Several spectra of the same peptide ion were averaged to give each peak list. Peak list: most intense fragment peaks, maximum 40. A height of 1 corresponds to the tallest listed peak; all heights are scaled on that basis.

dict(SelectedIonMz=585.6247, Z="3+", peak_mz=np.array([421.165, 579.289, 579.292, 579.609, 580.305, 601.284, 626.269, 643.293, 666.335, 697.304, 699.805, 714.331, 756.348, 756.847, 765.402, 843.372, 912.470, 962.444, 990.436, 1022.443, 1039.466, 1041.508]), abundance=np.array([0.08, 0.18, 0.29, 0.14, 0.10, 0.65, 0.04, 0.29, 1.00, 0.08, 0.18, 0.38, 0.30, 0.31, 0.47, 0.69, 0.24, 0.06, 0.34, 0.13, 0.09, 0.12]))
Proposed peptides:
#1 KAEEQGAEFVSFDAVK	90%
PTMs: none | Calculated monoisotopic mass: 1753.8523 Da | Explained intensity: 64% | Order not shown by the fragments: K1-G6, S11-K16
Ion assignments:
666.335 y6
765.402 y7 +V
912.470 y8 +F
1041.508 y9 +E
643.293 b6
714.331 b7 +A
843.372 b8 +E
990.436 b9 +F
626.269 b6-NH3
697.304 b7-NH3
962.444 a9
579.609 precursor-H2O+++
421.165 int(SFDA)

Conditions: The sample was taken from Zea mays. The spectra were recorded with CID fragmentation.